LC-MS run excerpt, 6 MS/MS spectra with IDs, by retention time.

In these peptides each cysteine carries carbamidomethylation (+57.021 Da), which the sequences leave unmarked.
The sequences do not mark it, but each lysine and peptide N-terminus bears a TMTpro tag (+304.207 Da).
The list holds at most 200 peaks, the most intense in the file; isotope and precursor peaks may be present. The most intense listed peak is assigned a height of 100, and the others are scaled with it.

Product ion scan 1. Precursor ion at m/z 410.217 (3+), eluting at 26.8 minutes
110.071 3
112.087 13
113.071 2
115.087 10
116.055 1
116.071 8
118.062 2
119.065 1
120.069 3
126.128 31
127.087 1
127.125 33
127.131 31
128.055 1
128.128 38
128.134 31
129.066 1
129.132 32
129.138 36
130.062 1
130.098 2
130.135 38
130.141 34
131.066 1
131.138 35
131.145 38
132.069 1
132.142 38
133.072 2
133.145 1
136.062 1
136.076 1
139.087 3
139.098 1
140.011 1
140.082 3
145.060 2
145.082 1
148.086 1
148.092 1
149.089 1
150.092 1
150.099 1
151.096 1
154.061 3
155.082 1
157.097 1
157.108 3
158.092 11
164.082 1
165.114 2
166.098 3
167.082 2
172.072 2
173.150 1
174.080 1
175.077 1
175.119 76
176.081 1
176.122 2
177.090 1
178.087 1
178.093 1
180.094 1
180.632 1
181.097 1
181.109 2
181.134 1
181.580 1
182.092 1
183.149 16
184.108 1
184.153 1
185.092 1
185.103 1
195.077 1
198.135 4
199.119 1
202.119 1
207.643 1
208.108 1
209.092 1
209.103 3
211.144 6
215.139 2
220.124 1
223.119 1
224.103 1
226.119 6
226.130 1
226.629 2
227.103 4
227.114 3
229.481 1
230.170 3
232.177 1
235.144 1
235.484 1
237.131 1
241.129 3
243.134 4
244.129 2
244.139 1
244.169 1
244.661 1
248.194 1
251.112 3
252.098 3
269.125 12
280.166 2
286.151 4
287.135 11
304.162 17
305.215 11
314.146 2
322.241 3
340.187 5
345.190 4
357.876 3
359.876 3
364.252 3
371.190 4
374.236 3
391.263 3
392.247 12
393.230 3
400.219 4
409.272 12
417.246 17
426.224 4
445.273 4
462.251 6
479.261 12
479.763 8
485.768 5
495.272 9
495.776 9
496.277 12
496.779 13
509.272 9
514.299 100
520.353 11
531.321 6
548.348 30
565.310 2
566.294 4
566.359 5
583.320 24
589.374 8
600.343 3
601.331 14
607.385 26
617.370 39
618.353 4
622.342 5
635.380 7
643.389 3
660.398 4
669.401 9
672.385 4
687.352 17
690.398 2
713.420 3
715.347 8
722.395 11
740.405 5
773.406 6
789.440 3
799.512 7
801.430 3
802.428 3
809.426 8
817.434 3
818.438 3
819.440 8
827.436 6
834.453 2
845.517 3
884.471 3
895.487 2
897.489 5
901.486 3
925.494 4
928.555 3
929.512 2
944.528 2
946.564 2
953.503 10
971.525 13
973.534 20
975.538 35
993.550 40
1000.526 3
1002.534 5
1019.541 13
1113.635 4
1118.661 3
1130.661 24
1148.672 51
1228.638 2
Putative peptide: SRS[Phospho]PIER (prob. 99%)
PTMs: phosphorylation on S3 | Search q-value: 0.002 | Protein match: Transcription cofactor vestigial-like protein 4 (Vgll4, Q80V24)
Peak assignments: y4 at 514.299, y1 at 175.119, b3-H3PO4 at 617.370, tag reporter at 132.142, tag reporter at 131.145, tag reporter at 128.128, tag reporter at 130.135, tag reporter at 129.138, tag reporter at 131.138, tag reporter at 130.141, tag reporter at 127.125, tag reporter at 129.132, tag reporter at 127.131, tag reporter at 128.134, tag reporter at 126.128, b2 at 548.348, y5-H3PO4 at 583.320, a3 at 687.352, y3 at 417.246, y2 at 304.162, Imm-R-NH3 at 112.087, b1 at 392.247, tag ion at 305.215, a2 at 520.353, y2-NH3 at 287.135, y1-NH3 at 158.092, b3 at 715.347, b2-NH3 at 531.321, int PIE at 340.187, y2-H2O at 286.151, y3-NH3 at 400.219, y1-H2O at 157.108, a1 at 364.252, y1 M+1 at 176.122, precursor at 1228.638, tag reporter at 133.145

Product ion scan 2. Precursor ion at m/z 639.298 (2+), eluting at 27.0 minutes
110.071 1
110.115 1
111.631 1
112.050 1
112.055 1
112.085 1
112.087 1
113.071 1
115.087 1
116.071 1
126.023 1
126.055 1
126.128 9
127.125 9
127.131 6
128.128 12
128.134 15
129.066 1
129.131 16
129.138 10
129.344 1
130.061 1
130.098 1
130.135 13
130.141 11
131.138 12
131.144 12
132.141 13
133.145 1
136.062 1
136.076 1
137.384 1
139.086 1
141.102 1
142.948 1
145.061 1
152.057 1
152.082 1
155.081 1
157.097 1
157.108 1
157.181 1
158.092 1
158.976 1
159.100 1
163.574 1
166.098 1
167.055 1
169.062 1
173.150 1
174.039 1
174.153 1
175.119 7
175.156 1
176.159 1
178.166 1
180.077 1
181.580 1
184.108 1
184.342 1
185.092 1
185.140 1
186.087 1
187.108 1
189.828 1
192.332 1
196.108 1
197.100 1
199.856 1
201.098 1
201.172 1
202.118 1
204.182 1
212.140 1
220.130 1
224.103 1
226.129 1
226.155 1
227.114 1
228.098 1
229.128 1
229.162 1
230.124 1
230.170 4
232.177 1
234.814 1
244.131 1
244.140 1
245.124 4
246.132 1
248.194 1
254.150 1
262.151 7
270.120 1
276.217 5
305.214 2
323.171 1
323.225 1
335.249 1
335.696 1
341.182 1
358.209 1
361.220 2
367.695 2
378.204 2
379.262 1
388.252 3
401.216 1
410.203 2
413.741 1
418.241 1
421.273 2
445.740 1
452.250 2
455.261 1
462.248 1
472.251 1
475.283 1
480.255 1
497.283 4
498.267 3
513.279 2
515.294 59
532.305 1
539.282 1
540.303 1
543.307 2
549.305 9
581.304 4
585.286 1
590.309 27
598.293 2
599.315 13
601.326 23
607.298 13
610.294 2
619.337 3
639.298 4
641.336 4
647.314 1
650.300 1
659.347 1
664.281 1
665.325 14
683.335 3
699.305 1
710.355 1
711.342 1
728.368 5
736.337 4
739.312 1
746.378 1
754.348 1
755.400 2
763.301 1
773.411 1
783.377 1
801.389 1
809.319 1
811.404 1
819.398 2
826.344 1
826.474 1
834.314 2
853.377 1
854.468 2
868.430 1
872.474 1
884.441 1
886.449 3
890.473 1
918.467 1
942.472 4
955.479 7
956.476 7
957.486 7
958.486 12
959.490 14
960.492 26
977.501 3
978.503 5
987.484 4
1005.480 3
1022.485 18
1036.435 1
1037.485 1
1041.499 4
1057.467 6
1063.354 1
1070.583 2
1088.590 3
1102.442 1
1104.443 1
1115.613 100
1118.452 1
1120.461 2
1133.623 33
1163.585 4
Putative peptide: M[Oxidation]SGS[Phospho]PGVSR (prob. 99%)
PTMs: oxidation on M1 and phosphorylation on S4 | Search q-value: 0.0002 | Protein match: Splicing factor, suppressor of white-apricot homolog (Sfswap, Q3USH5)
Peak assignments: y5 at 515.294, precursor-H3PO4++ at 590.309, tag reporter at 129.131, tag reporter at 128.134, b4-H3PO4 at 665.325, precursor-CH4SO++ at 607.298, tag reporter at 130.135, tag reporter at 132.141, tag reporter at 131.138, tag reporter at 131.144, tag reporter at 128.128, tag reporter at 130.141, tag reporter at 129.138, tag reporter at 127.125, tag reporter at 126.128, y2 at 262.151, y1 at 175.119, tag reporter at 127.131, y8-H3PO4 at 728.368, y7-H3PO4 at 641.336, y5-H2O at 497.283, y2-NH3 at 245.124, precursor++ at 639.298, y5-NH3 at 498.267, b1 at 452.250, tag ion at 305.214, b6-H3PO4 at 819.398, y3 at 361.220, int PGV at 254.150, y1-NH3 at 158.092, b3-CH4SO at 532.305, y7 at 739.312, b7-H3PO4 at 918.467, y4 at 418.241, b2-CH4SO at 475.283, y8-NH3 at 809.319, Imm-R-NH3 at 112.087, b2 at 539.282, y2-H2O at 244.140, int PGVS at 341.182, y8 at 826.344, b6-CH4SO at 853.377, y6-H2O at 664.281, y4-NH3 at 401.216, y1-H2O at 157.108, b4-CH4SO at 699.305, b4 at 763.301, int GVS at 244.131, tag reporter at 133.145

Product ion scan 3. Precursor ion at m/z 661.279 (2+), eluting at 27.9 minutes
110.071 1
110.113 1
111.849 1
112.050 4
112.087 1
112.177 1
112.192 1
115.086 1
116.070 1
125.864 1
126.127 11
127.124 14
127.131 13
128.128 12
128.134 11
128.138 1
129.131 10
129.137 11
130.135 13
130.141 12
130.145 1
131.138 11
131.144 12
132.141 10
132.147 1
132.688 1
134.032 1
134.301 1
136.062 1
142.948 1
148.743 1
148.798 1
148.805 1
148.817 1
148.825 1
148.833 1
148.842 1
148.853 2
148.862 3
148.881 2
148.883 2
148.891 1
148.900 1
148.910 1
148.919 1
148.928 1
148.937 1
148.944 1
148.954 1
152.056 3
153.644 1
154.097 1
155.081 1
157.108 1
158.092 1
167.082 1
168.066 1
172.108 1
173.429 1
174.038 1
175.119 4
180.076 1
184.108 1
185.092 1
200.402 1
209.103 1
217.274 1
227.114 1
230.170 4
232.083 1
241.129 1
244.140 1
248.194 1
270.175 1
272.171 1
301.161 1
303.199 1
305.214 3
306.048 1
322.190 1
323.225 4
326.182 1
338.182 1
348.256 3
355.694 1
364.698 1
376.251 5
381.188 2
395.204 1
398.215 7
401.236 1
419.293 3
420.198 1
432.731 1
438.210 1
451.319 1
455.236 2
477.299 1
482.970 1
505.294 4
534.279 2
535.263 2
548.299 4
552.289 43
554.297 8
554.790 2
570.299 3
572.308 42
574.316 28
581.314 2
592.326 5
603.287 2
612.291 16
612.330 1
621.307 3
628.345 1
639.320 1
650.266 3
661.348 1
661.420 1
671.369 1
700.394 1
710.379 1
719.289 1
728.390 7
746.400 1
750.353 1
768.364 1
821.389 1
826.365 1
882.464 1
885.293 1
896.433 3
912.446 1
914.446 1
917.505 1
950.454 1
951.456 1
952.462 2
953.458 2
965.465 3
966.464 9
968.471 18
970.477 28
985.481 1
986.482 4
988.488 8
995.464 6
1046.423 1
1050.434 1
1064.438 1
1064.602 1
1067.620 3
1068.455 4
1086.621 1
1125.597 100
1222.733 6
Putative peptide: AES[Phospho]PGPGS[Phospho]R (prob. 99%)
PTMs: phosphorylation on S3 and phosphorylation on S8 | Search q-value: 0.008 | Protein match: E3 ubiquitin-protein ligase MYCBP2 (Mycbp2, Q7TPH6)
Peak assignments: y6-H3PO4 at 552.289, b3-H3PO4 at 574.316, precursor-H3PO4++ at 612.291, tag reporter at 127.124, tag reporter at 127.131, tag reporter at 130.135, tag reporter at 131.144, tag reporter at 130.141, tag reporter at 128.128, tag reporter at 126.127, tag reporter at 128.134, tag reporter at 131.138, tag reporter at 129.137, tag reporter at 129.131, tag reporter at 132.141, y4-H3PO4 at 398.215, b5-H3PO4 at 728.390, b1 at 376.251, b2 at 505.294, y1 at 175.119, tag ion at 305.214, a1 at 348.256, y6 at 650.266, y5-H3PO4 at 455.236, y2-H3PO4 at 244.140, b4-H3PO4 at 671.369, b5 at 826.365, a2 at 477.299, Imm-R-NH3 at 112.087, y1-NH3 at 158.092, y1-H2O at 157.108, y3-H3PO4 at 301.161, b7-H3PO4 at 882.464, y7-H3PO4 at 719.289, tag reporter at 132.147, tag reporter at 130.145, tag reporter at 128.138

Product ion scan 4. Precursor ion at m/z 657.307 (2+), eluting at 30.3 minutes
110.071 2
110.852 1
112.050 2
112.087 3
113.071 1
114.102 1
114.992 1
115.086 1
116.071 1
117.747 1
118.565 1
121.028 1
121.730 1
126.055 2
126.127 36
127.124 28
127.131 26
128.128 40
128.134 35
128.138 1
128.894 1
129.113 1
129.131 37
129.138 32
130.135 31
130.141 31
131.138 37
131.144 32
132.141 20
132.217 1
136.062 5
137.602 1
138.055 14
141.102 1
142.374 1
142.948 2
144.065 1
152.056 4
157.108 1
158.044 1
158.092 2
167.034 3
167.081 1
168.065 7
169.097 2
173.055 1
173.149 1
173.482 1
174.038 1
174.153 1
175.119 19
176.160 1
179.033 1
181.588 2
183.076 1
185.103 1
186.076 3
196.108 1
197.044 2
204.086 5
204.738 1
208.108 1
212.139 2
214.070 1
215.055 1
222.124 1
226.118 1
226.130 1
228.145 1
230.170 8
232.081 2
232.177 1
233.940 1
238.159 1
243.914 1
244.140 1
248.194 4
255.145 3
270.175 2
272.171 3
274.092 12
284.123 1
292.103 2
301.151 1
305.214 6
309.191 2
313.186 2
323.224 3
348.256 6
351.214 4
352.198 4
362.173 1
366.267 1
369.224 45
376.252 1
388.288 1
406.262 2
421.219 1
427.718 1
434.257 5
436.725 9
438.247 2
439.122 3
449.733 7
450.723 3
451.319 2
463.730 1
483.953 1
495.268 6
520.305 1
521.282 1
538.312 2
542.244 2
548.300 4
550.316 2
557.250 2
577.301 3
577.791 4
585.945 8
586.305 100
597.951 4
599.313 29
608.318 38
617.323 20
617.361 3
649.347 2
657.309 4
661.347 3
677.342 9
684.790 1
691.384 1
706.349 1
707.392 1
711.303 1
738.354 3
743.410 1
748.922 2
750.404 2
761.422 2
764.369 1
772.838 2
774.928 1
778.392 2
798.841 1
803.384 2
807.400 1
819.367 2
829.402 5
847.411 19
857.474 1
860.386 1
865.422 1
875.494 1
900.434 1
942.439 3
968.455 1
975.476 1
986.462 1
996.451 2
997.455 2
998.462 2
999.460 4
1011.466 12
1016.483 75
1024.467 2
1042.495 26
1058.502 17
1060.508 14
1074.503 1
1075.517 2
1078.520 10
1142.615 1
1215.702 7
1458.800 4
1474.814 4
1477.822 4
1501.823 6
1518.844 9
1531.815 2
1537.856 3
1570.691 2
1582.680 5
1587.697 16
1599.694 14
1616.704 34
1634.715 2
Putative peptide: ENETS[Phospho]PPR (prob. 99%)
PTMs: phosphorylation on S5 | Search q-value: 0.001 | Protein match: Serologically defined colon cancer antigen 8 homolog (Sdccag8, Q80UF4)
Peak assignments: y3 at 369.224, tag reporter at 128.128, precursor-H3PO4++ at 608.318, tag reporter at 131.138, tag reporter at 129.131, tag reporter at 126.127, tag reporter at 128.134, tag reporter at 131.144, tag reporter at 129.138, tag reporter at 130.141, tag reporter at 130.135, tag reporter at 127.124, tag reporter at 127.131, tag reporter at 132.141, b5-H3PO4 at 847.411, y1 at 175.119, b3 at 677.342, tag ion at 305.214, b1 at 434.257, b2 at 548.300, y3-NH3 at 352.198, precursor++ at 657.309, y3-H2O at 351.214, y2 at 272.171, y2-NH3 at 255.145, Imm-R-NH3 at 112.087, b4 at 778.392, a3 at 649.347, y1-NH3 at 158.092, y4-H3PO4 at 438.247, a1 at 406.262, a2 at 520.305, y1-H2O at 157.108, tag reporter at 128.138, Imm-R at 129.113

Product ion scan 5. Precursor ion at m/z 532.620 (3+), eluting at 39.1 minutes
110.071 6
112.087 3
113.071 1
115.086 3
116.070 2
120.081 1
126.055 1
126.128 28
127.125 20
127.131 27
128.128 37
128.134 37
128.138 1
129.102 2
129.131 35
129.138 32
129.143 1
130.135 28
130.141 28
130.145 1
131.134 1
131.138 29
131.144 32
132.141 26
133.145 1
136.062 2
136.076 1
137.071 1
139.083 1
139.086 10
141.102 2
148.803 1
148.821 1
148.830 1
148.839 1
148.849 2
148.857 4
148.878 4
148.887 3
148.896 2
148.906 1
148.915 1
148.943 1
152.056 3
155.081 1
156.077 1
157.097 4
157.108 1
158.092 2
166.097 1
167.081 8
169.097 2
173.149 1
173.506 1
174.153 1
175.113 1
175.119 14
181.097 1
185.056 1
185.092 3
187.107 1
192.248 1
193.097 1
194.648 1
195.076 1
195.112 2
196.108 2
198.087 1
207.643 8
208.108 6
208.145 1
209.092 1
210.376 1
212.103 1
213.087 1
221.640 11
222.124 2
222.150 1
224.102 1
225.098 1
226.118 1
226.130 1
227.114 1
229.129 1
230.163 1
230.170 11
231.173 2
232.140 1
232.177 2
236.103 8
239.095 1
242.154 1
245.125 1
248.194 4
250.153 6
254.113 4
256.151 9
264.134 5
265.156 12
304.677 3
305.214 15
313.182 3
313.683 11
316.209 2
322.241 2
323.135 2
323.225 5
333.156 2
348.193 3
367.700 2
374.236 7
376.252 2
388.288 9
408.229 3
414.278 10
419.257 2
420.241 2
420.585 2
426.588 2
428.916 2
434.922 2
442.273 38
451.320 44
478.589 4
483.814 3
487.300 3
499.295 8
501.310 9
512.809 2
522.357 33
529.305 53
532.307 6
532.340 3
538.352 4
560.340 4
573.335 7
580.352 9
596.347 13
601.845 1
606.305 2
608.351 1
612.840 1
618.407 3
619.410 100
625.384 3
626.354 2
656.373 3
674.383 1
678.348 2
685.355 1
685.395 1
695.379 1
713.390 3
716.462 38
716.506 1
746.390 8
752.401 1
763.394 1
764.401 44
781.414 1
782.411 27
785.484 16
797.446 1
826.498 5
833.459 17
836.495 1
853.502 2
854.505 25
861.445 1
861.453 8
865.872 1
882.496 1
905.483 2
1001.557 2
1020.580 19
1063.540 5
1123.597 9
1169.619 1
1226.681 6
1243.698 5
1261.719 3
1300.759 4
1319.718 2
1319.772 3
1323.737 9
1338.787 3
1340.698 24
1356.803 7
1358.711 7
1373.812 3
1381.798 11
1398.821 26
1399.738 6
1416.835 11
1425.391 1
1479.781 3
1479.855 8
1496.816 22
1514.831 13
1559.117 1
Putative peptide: HSPSS[Phospho]PPAK (prob. 95%)
PTMs: phosphorylation on S5 | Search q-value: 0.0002 | Protein match: Cingulin-like protein 1 (Cgnl1, Q6AW69)
Peak assignments: y3 at 619.410, b2 at 529.305, y1 at 451.320, y4 at 716.462, b1 at 442.273, tag reporter at 128.128, tag reporter at 128.134, tag reporter at 129.131, y2 at 522.357, tag reporter at 131.144, tag reporter at 129.138, tag reporter at 131.138, tag reporter at 130.135, tag reporter at 126.128, tag reporter at 130.141, b5-H3PO4 at 782.411, tag reporter at 127.131, tag reporter at 132.141, tag reporter at 127.125, y5-H3PO4 at 785.484, tag ion at 305.214, b2++ at 265.156, b3++ at 313.683, b1++ at 221.640, a1 at 414.278, b2-H2O++ at 256.151, a2 at 501.310, int SP-H2O at 167.081, Imm-H at 110.071, int SP-CO at 157.097, b3-H2O++ at 304.677, int SP at 185.092, b4 at 713.390, b4-H2O++ at 348.193, int PA at 169.097, b3 at 626.354, int PP at 195.112, int PA-CO at 141.102, b3-H2O at 608.351, a4 at 685.395, b4-H2O at 695.379, tag reporter at 128.138, tag reporter at 131.134, tag reporter at 133.145, tag reporter at 130.145, tag reporter at 129.143

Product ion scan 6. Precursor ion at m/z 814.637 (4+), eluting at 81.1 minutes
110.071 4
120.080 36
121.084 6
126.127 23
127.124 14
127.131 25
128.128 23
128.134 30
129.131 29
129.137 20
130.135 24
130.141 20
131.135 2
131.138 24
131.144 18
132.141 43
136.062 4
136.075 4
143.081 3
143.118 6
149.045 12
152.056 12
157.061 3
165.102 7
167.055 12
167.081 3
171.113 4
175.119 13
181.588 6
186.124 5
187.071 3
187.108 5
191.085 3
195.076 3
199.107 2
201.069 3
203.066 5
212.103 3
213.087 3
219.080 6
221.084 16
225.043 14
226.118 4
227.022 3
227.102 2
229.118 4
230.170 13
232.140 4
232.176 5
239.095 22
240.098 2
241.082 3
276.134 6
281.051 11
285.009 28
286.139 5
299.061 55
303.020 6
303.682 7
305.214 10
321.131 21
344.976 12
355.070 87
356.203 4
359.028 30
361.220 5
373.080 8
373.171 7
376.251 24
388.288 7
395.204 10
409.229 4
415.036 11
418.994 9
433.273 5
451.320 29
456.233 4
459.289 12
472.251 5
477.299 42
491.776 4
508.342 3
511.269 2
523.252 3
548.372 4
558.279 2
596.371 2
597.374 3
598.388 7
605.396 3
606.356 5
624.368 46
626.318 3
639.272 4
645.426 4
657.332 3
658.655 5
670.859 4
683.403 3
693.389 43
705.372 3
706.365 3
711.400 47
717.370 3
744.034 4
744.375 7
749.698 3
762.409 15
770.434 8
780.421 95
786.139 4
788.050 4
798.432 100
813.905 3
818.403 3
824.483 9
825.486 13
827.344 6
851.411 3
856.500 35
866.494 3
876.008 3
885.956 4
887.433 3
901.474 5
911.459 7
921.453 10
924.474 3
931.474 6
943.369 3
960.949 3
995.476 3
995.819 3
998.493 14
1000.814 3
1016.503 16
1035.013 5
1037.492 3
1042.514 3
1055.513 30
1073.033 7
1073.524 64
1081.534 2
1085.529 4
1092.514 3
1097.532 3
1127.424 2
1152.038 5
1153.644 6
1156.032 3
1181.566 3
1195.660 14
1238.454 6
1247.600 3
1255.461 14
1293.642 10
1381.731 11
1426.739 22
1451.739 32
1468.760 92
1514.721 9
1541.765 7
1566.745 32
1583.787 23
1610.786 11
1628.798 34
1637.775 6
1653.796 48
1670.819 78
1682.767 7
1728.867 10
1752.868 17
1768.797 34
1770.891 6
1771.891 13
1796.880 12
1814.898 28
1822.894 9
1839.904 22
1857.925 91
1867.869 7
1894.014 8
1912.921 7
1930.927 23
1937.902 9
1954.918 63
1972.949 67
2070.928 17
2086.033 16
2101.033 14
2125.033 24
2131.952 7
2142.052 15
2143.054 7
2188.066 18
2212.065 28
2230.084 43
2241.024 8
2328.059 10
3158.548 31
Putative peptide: ATFSSMSGLDSVSDSGEGRGS[Phospho]PLREVSR (prob. 95%)
PTMs: phosphorylation on S21 | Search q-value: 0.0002 | Protein match: LIM domain only 7 (Lmo7, A0AAQ4VMW3)
Peak assignments: b5 at 798.432, b5-H2O at 780.421, y14-H3PO4 at 1468.760, y16-H3PO4 at 1670.819, b8 at 1073.524, b4 at 711.400, b3 at 624.368, b4-H2O at 693.389, tag reporter at 132.141, b2 at 477.299, Imm-F at 120.080, y7 at 856.500, y16 at 1768.797, y14 at 1566.745, tag reporter at 128.134, b8-H2O at 1055.513, tag reporter at 129.131, tag reporter at 127.131, tag reporter at 130.135, tag reporter at 131.138, b1 at 376.251, tag reporter at 128.128, tag reporter at 126.127, y15-H3PO4 at 1583.787, tag reporter at 129.137, tag reporter at 130.141, tag reporter at 131.144, b7 at 1016.503, y21-H3PO4 at 2142.052, tag reporter at 127.124, b7-H2O at 998.493, y11-H3PO4 at 1195.660, y1 at 175.119, b2-H2O at 459.289, y13-H3PO4 at 1381.731, y11 at 1293.642, tag ion at 305.214, a5 at 770.434, b6-H2O at 911.459, y21-H3PO4 M+1 at 2143.054, y17 at 1867.869, int SGLD at 373.171, int GL-CO at 143.118, int SM at 219.080, Imm-F M+1 at 121.084, b3-H2O at 606.356, int SV at 187.108, int GLD at 286.139, int DS at 203.066, y3 at 361.220, y4-H2O at 472.251, int LD at 229.118, int GL at 171.113, y9-H3PO4++ at 491.776, a4 at 683.403, int SM-H2O at 201.069, int SM-CO at 191.085, int GE at 187.071, a3 at 596.371, tag reporter at 131.135

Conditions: Sample organism: Mus musculus. Recorded for this sample: material: chondrocytes; extract: phosphopeptide enriched (Fe-NTA); fraction: 10. Digestion enzyme: trypsin. Run on Orbitrap Fusion Lumos.